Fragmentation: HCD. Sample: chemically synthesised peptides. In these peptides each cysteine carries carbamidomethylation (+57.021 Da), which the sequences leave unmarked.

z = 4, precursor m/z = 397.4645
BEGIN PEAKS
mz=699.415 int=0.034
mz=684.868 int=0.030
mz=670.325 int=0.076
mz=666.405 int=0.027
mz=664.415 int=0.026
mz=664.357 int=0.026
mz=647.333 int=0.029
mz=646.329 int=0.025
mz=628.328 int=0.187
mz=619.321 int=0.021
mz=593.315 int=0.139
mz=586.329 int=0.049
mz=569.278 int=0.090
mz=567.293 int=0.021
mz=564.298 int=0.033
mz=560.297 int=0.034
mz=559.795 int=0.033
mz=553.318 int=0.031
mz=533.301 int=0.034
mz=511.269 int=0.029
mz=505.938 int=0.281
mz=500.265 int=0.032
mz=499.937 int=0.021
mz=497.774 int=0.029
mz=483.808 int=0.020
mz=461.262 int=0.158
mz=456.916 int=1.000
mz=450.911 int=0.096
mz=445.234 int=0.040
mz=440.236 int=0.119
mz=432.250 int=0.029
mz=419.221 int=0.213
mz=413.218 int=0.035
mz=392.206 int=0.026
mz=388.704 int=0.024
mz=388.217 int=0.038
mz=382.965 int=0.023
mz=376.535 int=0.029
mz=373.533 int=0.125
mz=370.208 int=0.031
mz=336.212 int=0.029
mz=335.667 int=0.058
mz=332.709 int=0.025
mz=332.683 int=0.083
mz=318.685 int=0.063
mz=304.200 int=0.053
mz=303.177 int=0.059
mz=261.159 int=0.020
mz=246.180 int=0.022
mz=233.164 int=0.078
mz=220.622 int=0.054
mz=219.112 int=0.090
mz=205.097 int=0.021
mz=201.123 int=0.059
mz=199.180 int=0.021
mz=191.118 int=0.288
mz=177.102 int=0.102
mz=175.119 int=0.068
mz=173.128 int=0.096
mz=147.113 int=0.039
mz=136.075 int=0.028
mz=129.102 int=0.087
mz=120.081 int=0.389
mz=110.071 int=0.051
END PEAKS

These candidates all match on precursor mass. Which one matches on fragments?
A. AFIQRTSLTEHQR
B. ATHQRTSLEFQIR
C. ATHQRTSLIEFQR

Answer: A
b and y ion matches: 16 for A, 2 for B and 3 for C.

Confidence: firm, 99%
Identified fragments:
110.071 → immonium H
120.081 → immonium F
173.128 → int SL-CO
175.119 → y1
191.118 → a2
201.123 → int SL
219.112 → b2
220.622 → y3^2+
233.164 → int FI-CO
261.159 → int FI
303.177 → y2
304.200 → a3
335.667 → y5^2+
376.535 → y9^3+
392.206 → y6^2+
419.221 → y10^3+
440.236 → y3
456.916 → y11^3+
505.938 → y12^3+
564.298 → y9^2+
569.278 → y4
619.321 → y10-H2O^2+
628.328 → y10^2+
670.325 → y5
684.868 → y11^2+